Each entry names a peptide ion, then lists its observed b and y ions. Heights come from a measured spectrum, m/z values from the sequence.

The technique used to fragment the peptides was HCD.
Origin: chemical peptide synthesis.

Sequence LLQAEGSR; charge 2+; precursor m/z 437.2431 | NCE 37
175.119 63 y1
319.172 24 y3
519.252 100 y5
647.311 20 y6
760.395 42 y7

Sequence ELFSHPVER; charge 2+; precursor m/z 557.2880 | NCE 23
175.119 33 y1
243.134 37 b2
319.174 14 y5^2
362.690 22 y6^2
390.202 8 b3
436.225 75 y7^2
477.234 8 b4
492.767 15 y8^2
500.283 100 y4
614.293 32 b5
637.342 33 y5
724.374 51 y6
871.442 42 y7
939.457 9 b8

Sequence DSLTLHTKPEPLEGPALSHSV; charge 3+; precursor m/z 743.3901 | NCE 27
118.086 1 y1
203.066 17 b2
205.118 24 y2
316.150 19 b3
342.177 36 y3
355.695 17 y7^2
384.206 7 y8^2
417.198 40 b4
429.209 31 y4
448.745 2 b8^2
497.272 4 b9^2
505.269 2 y10^2
530.282 6 b5
542.293 16 y5
553.796 79 y11^2
561.793 25 b10^2
610.320 13 b11^2
613.330 7 y6
666.843 58 y13^2
666.862 58 b12^2
667.341 68 b6
710.383 80 y7
730.891 18 y14^2
731.383 97 b13^2
759.894 30 b14^2
767.405 100 y8
768.389 57 b7
781.415 31 y15^2
808.420 5 b15^2
843.938 25 b16^2
849.944 77 y16^2
896.447 74 y9
900.481 21 b17^2
906.486 32 y17^2
943.997 39 b18^2
957.010 33 y18^2
1009.531 15 y10
1012.526 8 b19^2
1013.552 12 y19^2
1106.584 44 y11
1122.579 52 b10
1235.627 5 y12
1332.679 24 y13
1461.758 9 b13
1518.780 5 b14

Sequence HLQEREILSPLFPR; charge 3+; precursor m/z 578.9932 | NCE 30
175.119 5 y1
251.150 29 b2
272.172 4 y2
315.192 16 y5^2
332.680 4 b5^2
358.708 5 y6^2
379.209 1 b3
397.201 12 b6^2
419.240 7 y3
453.743 20 b7^2
510.285 19 b8^2
532.324 5 y4
553.801 19 b9^2
602.328 4 b10^2
614.364 5 y10^2
629.377 31 y5
658.870 5 b11^2
678.885 5 y11^2
716.409 23 y6
732.404 2 b12^2
742.915 100 y12^2
793.395 1 b6
799.457 83 y13^2
829.493 10 y7
906.479 4 b7
942.577 3 y8
1019.563 4 b8
1071.620 1 y9
1106.595 4 b9

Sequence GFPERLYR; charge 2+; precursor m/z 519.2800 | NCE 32
175.119 63 y1
205.097 21 b2
302.150 1 b3
304.187 43 y4^2
338.182 7 y2
417.235 100 y6^2
431.193 1 b4
451.266 14 y3
490.769 11 y7^2
587.294 8 b5
607.367 3 y4
700.378 7 b6
736.410 2 y5
833.463 18 y6
863.441 32 b7

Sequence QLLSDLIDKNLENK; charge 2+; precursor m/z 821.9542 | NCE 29
147.113 26 y1
242.150 100 b2
261.156 76 y2
355.234 62 b3
390.198 19 y3
503.282 6 y4
543.811 5 y9^2
557.293 15 b5
617.325 27 y5
644.841 14 y11^2
670.377 8 b6
701.383 42 y12^2
745.420 54 y6
757.925 7 y13^2
860.447 65 y7
973.531 50 y8
1086.615 36 y9
1201.642 23 y10
1288.674 75 y11
1382.753 5 b12
1401.758 45 y12

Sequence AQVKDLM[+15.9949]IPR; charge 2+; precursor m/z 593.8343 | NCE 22
200.103 81 b2
272.172 33 y2
299.171 54 b3
444.752 38 y7^2
494.286 100 y8^2
532.291 26 y4
542.293 34 b5
645.375 26 y5
760.402 81 y6
888.497 74 y7
987.566 59 y8

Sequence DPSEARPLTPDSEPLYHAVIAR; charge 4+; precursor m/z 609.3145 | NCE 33
175.119 12 y1
213.087 42 b2
246.156 5 y2
300.119 23 b3
328.654 7 b6^2
333.706 38 y6^2
359.240 12 y3
377.180 4 b7^2
415.238 19 y7^2
429.162 20 b4
433.722 4 b8^2
458.309 22 y4
471.780 4 y8^2
484.246 12 b9^2
489.925 45 y13^3
500.199 2 b5
520.306 100 y9^2
523.607 4 y14^3
529.346 53 y5
532.772 4 b10^2
590.286 2 b11^2
628.343 22 y11^2
645.686 3 y17^3
656.300 5 b6
666.405 54 y6
669.365 29 y18^3
685.857 17 y12^2
698.323 3 b13^2
712.380 18 y19^3
734.383 51 y13^2
741.390 49 y20^3
773.741 3 y21^3
784.907 3 y14^2
803.391 2 b15^2
829.468 32 y7
866.437 8 b8
889.975 2 y16^2
942.552 8 y8
967.484 23 b9
1039.605 34 y9
1255.679 2 y11
1395.639 2 b13

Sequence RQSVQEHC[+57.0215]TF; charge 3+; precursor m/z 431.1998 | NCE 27
166.086 80 y1
236.137 5 b4^2
267.134 5 y2
285.167 33 b2
372.199 100 b3
433.217 41 b7^2
471.267 54 b4
513.233 57 b8^2
563.757 41 b9^2
599.326 11 b5
693.266 7 y5
728.369 24 b6
821.325 16 y6
865.427 14 b7

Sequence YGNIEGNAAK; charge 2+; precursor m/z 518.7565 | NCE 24
147.113 11 y1
218.150 6 y2
221.092 28 b2
289.187 4 y3
335.135 51 b3
351.693 2 y7^2
408.714 12 y8^2
437.225 1 y9^2
448.219 15 b4
460.251 47 y5
577.262 7 b5
589.294 100 y6
702.378 34 y7
816.421 29 y8
819.363 1 b8
873.442 38 y9
890.400 3 b9

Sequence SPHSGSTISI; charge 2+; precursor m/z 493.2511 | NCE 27
110.071 1 imm. H
132.102 32 y1
185.092 1 b2
219.134 100 y2
322.151 4 b3
327.646 2 b7^2
332.218 2 y3
384.188 3 b8^2
409.183 2 b4
427.704 8 b9^2
466.204 3 b5
553.237 4 b6
577.319 2 y6
654.284 29 b7
767.368 39 b8
854.400 21 b9

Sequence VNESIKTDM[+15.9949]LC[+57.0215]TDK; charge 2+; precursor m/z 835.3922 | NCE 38
147.113 34 y1
214.119 100 b2
262.140 27 y2
343.161 37 b3
363.187 49 y3
430.193 22 b4
517.745 16 b9^2
523.218 46 y4
636.302 18 y5
999.412 18 y8